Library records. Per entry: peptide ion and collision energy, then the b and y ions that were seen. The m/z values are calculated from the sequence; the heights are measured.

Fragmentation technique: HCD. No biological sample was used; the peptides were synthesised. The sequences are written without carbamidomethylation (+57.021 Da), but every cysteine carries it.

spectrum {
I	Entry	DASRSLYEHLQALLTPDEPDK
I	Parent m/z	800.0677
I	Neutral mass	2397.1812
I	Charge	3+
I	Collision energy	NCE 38
MZ	intensity	label
147.113	20	y(1)
187.071	3	b(2)
262.140	16	y(2)
359.193	51	y(3)
430.204	3	b(4)
488.235	13	y(4)
530.246	83	b(9)(2+)
586.788	21	b(10)(2+)
603.262	2	y(5)
630.321	9	b(6)
650.818	52	b(11)(2+)
686.336	42	b(12)(2+)
700.315	36	y(6)
742.878	8	b(13)(2+)
793.384	22	b(7)
799.420	12	b(14)(2+)
801.362	10	y(7)
914.447	4	y(8)
922.427	100	b(8)
1027.531	4	y(9)
1059.485	19	b(9)
1098.568	4	y(10)
1172.569	7	b(10)
1226.626	3	y(11)
}

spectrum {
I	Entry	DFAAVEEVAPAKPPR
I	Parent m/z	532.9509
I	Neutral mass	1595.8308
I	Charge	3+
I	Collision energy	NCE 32
MZ	intensity	label
175.119	11	y(1)
249.163	6	y(4)(2+)
263.103	77	b(2)
272.172	2	y(2)
333.208	19	y(6)(2+)
334.140	41	b(3)
368.727	15	y(7)(2+)
369.224	46	y(3)
405.177	13	b(4)
418.261	8	y(8)(2+)
482.782	15	y(9)(2+)
497.319	8	y(4)
547.304	42	y(10)(2+)
568.357	8	y(5)
596.838	28	y(11)(2+)
632.356	30	y(12)(2+)
665.409	100	y(6)
667.875	28	y(13)(2+)
736.446	53	y(7)
835.515	22	y(8)
964.557	18	y(9)
1093.600	14	y(10)
}

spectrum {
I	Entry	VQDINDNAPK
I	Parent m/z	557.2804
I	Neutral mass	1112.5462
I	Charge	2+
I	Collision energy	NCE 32
MZ	intensity	label
147.113	3	y(1)
228.134	37	b(2)
244.166	28	y(2)
315.203	8	y(3)
343.161	22	b(3)
386.203	1	y(7)(2+)
429.246	13	y(4)
507.746	5	y(9)(2+)
544.273	8	y(5)
658.315	28	y(6)
771.400	19	y(7)
870.395	3	b(8)
886.427	100	y(8)
1014.485	7	y(9)
}

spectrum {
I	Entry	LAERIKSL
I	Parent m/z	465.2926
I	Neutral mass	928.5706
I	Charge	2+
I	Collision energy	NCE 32
MZ	intensity	label
132.102	35	y(1)
185.128	18	b(2)
219.134	41	y(2)
314.171	2	b(3)
347.229	6	y(3)
356.229	8	b(6)(2+)
373.232	2	y(6)(2+)
399.745	38	b(7)(2+)
408.751	37	y(7)(2+)
460.313	1	y(4)
470.272	19	b(4)
583.356	9	b(5)
616.414	8	y(5)
711.451	72	b(6)
745.457	48	y(6)
798.483	13	b(7)
816.494	100	y(7)
}

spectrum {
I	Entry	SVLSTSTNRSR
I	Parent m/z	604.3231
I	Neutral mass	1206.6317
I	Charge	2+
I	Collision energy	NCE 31
MZ	intensity	label
175.119	55	y(1)
187.108	93	b(2)
262.151	24	y(2)
300.192	37	b(3)
360.691	7	y(6)(2+)
387.224	10	b(4)
411.215	10	y(7)(2+)
454.731	28	y(8)(2+)
511.273	100	y(9)(2+)
560.807	8	y(10)(2+)
633.343	9	y(5)
720.375	20	y(6)
790.394	11	b(8)
821.422	17	y(7)
908.454	32	y(8)
946.495	10	b(9)
1021.539	21	y(9)
1033.527	21	b(10)
}

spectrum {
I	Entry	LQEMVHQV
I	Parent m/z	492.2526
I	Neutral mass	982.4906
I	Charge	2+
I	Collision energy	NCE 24
MZ	intensity	label
242.150	58	b(2)
246.145	3	y(2)
371.193	10	b(3)
383.204	15	y(3)
433.713	6	b(7)(2+)
435.711	16	y(7)(2+)
482.272	9	y(4)
502.233	3	b(4)
601.301	2	b(5)
613.313	15	y(5)
738.360	4	b(6)
742.355	100	y(6)
870.414	8	y(7)
}

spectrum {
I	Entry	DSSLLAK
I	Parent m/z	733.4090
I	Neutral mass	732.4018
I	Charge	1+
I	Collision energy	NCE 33
MZ	intensity	label
147.113	82	y(1)
203.066	15	b(2)
218.150	88	y(2)
290.098	82	b(3)
331.234	100	y(3)
403.182	94	b(4)
444.318	15	y(4)
516.266	45	b(5)
531.350	9	y(5)
587.304	20	b(6)
618.382	22	y(6)
}

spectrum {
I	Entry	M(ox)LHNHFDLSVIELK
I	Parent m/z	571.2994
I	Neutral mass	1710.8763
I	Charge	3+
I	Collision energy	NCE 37
MZ	intensity	label
147.113	75	y(1)
256.618	7	b(4)(2+)
260.197	88	y(2)
261.127	9	b(2)
301.200	2	y(5)(2+)
325.147	19	b(5)(2+)
389.239	29	y(3)
398.186	13	b(3)
398.682	10	b(6)(2+)
456.195	100	b(7)(2+)
502.324	46	y(4)
512.229	21	b(4)
512.737	29	b(8)(2+)
556.253	49	b(9)(2+)
600.835	4	y(10)(2+)
601.392	21	y(5)
605.787	3	b(10)(2+)
649.287	36	b(5)
657.856	2	y(11)(2+)
688.424	46	y(6)
726.386	4	y(12)(2+)
796.356	7	b(6)
801.508	25	y(7)
911.383	12	b(7)
916.535	24	y(8)
1024.467	6	b(8)
1063.603	11	y(9)
1111.499	9	b(9)
1200.662	3	y(10)
1210.567	4	b(10)
1314.705	2	y(11)
}

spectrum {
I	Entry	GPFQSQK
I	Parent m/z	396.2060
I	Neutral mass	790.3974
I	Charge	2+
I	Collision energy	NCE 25
MZ	intensity	label
147.113	16	y(1)
155.081	49	b(2)
275.171	3	y(2)
302.150	11	b(3)
319.169	12	y(5)(2+)
362.203	31	y(3)
367.695	61	y(6)(2+)
430.208	7	b(4)
490.262	32	y(4)
517.241	2	b(5)
637.330	100	y(5)
645.299	2	b(6)
}